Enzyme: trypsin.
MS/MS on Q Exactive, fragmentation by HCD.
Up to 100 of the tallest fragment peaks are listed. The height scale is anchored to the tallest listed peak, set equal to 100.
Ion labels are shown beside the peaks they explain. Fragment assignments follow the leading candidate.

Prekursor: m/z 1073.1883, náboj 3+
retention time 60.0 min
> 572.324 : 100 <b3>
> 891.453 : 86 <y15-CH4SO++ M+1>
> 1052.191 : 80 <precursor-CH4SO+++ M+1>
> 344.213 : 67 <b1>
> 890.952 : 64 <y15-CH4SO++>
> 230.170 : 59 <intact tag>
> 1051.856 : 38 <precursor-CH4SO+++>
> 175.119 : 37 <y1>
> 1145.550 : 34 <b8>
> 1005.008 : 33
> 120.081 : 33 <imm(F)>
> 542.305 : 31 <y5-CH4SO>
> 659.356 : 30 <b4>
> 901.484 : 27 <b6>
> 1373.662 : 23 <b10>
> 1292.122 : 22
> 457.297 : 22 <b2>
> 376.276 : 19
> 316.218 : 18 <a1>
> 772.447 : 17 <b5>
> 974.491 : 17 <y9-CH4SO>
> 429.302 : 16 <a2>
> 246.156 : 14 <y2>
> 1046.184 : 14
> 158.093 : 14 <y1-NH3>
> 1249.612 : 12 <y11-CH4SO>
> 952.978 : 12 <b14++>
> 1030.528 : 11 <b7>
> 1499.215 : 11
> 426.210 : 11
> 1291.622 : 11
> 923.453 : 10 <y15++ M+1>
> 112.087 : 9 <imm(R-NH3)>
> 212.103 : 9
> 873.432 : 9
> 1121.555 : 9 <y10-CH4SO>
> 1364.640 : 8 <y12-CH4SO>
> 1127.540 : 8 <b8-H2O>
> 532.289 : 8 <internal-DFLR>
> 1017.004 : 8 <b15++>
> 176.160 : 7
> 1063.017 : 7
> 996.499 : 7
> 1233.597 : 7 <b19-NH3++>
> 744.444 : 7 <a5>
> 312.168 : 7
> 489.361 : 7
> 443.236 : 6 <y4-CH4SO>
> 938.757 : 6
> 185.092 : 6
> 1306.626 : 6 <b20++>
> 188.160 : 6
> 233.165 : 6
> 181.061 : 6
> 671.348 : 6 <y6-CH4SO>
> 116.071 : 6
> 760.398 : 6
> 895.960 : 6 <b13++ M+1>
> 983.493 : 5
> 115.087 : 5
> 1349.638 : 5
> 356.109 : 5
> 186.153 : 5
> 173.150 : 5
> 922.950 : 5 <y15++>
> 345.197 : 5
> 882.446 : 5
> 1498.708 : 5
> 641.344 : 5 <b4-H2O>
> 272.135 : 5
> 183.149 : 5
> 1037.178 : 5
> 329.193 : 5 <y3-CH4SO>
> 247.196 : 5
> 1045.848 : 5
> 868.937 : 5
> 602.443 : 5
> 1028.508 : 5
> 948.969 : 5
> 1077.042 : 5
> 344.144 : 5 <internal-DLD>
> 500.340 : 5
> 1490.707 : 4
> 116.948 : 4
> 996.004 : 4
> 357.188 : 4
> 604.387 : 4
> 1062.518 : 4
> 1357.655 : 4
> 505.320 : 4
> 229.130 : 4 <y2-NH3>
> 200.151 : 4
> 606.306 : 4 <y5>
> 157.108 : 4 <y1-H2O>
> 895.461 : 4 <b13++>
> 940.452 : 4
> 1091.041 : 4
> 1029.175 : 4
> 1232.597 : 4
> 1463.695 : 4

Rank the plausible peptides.
  (tmt)-NLDSLEEDLDFLRDQFTTTEVNM(ox)AR - secure